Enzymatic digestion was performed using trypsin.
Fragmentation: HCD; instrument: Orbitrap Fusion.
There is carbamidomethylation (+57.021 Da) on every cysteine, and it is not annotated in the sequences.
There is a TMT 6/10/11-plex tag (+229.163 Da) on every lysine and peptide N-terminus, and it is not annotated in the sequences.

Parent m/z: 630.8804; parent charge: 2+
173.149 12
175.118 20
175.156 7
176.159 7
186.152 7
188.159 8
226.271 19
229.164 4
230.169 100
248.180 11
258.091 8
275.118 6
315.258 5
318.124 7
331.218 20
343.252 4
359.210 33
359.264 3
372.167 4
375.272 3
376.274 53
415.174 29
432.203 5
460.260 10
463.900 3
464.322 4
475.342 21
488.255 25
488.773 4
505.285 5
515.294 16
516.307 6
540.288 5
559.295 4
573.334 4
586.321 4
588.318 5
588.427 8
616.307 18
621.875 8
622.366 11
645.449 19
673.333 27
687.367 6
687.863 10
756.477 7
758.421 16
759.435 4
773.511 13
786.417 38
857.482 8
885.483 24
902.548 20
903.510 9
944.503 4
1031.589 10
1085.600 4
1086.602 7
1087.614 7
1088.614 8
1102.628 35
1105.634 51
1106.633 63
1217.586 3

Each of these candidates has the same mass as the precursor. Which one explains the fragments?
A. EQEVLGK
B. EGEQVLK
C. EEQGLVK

C
Count of matched b and y ions: 6 for A, 6 for B and 12 for C.

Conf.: 0.99
Matched peaks: whole tag 230.17, y1+ 376.27, b5+ 786.42, b1+ 359.21, b4+ 673.33, b2+ 488.26, b6+ 885.48, y2+ 475.34, a1+ 331.22, y6+ 902.55, y4+ 645.45, b3+ 616.31, a5+ 758.42, y5+ 773.51, precursor-NH3++ 622.37, a2+ 460.26, y3+ 588.43, precursor-H2O++ 621.88, y5-NH3+ 756.48, a3+ 588.32